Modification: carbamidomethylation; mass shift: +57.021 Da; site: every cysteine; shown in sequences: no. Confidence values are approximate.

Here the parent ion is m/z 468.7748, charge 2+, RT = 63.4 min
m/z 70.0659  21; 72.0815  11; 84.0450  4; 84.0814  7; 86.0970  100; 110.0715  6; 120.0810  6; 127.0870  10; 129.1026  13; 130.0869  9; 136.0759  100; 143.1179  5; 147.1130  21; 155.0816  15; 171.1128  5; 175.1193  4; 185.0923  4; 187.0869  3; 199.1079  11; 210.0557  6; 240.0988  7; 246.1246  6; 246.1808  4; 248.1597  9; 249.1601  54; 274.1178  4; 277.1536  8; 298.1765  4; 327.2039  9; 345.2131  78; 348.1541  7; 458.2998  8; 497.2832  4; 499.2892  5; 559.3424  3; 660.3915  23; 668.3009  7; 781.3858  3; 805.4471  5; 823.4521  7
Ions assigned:
y1 +K: 147.1130
y2 +T: 248.1597
y3 +P: 345.2131
y4 +L: 458.2998
y5 +T: 559.3424
y6 +T: 660.3915
y7 +Y: 823.4521
b2 +LY: 277.1536
y1-H2O: 129.1026
y1-NH3: 130.0869
y3-H2O: 327.2039
y7-H2O: 805.4471
a2: 249.1601
internal PT-CO: 171.1128
internal PT: 199.1079
imm. P: 70.0659
imm. K-NH3: 84.0814
imm. L/I: 86.0970
imm. Y: 136.0759
Proposed peptides: {"LYTTLPTK": "secure"}
Mods: none
Elemental formula: C44H73N9O13
Monoisotopic mass: 935.5328 Da
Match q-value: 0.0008
Species: Caenorhabditis elegans
Precursor neutral mass: 935.535 Da

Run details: Organisms in this study: Caenorhabditis elegans and Homo sapiens. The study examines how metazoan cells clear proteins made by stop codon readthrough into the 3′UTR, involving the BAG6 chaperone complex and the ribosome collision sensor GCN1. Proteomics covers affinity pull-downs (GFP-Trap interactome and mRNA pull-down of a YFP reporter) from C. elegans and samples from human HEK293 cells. The proteins underwent trypsin digestion. Acquired on Q Exactive HF with HCD.